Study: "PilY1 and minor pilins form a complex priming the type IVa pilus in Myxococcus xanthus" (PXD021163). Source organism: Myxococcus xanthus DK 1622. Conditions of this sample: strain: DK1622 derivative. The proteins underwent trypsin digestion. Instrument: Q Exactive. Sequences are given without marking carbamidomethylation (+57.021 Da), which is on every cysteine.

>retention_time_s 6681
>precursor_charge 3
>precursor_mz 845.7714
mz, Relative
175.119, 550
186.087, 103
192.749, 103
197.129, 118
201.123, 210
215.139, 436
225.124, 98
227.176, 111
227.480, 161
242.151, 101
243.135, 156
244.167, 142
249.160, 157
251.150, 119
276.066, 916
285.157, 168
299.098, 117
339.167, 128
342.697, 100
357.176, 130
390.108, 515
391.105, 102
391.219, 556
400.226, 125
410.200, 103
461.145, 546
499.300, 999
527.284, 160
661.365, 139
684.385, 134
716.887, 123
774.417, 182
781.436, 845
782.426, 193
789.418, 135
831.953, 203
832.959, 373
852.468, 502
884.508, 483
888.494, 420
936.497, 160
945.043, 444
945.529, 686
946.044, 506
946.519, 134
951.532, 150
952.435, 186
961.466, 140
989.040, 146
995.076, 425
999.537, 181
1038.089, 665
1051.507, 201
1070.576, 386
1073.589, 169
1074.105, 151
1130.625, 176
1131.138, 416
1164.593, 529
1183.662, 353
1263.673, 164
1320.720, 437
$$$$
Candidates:
1. DCNASVLLTLQHLADAWKPQVR | 0.90
Monoisotopic mass: 2534.3064 Da | Mass error: -5.5 ppm | Matched intensity: 52% | Cleavages seen: 14 of 21 | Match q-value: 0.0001 | Protein's organism: Myxococcus xanthus | Stretches of unproven order: D1-C2, S5-V6, L10-Q11, A16-K18, P19-V21
What each peak is:
  175.119 y1+
  499.300 y4+
  884.508 y7+
  999.537 y8+
  1070.576 y9+
  1183.662 y10+
  1320.720 y11+
  781.436 y13++
  831.953 y14++
  888.494 y15++
  945.043 y16++
  1038.089 y18++
  1130.625 y20++
  276.066 b2+
  390.108 b3+
  461.145 b4+
  527.284 y9-NH3++
  186.087 int(NA)
  197.129 int(LT-H2O)
  215.139 int(LT)
  227.176 int(LL)
  242.151 int(LQ)
  251.150 int(HL)